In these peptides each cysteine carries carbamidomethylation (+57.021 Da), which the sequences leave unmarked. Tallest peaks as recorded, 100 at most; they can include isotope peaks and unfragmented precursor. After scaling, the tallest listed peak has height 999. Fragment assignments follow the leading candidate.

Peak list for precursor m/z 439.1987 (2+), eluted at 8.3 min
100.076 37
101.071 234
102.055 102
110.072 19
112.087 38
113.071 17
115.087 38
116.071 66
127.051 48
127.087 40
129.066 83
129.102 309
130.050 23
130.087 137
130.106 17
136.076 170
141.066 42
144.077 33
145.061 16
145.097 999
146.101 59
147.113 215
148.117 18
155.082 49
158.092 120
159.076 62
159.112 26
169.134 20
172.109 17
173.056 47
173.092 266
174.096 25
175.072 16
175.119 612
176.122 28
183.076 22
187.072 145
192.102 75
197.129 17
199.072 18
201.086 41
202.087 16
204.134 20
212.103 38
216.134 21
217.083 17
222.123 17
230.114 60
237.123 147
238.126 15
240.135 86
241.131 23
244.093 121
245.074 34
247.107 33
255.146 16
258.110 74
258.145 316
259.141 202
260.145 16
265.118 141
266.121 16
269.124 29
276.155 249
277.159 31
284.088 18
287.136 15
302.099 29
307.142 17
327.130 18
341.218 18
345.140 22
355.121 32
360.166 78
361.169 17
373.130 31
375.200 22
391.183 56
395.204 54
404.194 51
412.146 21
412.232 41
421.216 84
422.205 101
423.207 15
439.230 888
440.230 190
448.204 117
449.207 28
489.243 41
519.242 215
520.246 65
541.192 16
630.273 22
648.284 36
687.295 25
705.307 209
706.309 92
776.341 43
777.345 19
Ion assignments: 147.113 y1; 276.155 y2; 391.183 y3; 448.204 y4; 519.242 y5; 648.284 y6; 705.307 y7; 776.341 y8; 173.092 b2; 230.114 b3; 129.102 y1-H2O; 130.087 y1-NH3; 258.145 y2-H2O; 630.273 y6-H2O; 687.295 y7-H2O; 155.082 b2-H2O; 212.103 b3-H2O; 145.097 a2; 101.071 internal AG-CO; 129.066 internal AG; 145.061 internal GD-CO; 159.076 internal GE-CO; 173.056 internal GD; 183.076 internal EA-H2O; 187.072 internal GE; 201.086 internal EA; 217.083 internal DE-CO; 244.093 internal AGD; 245.074 internal DE; 258.110 internal AGE; 284.088 internal GDE-H2O; 302.099 internal GDE; 102.055 immonium E; 130.106 y1-H2O 13C; 146.101 a2 13C; 148.117 y1 13C; 174.096 b2 13C; 277.159 y2 13C; 449.207 y4 13C; 520.246 y5 13C; 706.309 y7 13C; 777.345 y8 13C
Possible sequences:
  TAGEAGDEK [99%]
Modified residues: none | Elemental formula: C34H56N10O17 | Calculated monoisotopic mass: 876.3825 Da | Precursor error: +0.4 ppm | Matched intensity: 54% | Bonds covered: 8 of 8 | Source protein: Thioredoxin domain-containing protein 5 homolog (prtp, Q9VYV3) | Location: 278-286 | Protein's organism: Drosophila melanogaster | Measured neutral mass: 876.383 Da | Stretches of unproven order: none

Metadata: The analysed material came from Drosophila melanogaster. Sample conditions: extract: affinity pull-down. Cleaved with trypsin. Tandem mass spectra were obtained on Q Exactive by means of HCD fragmentation.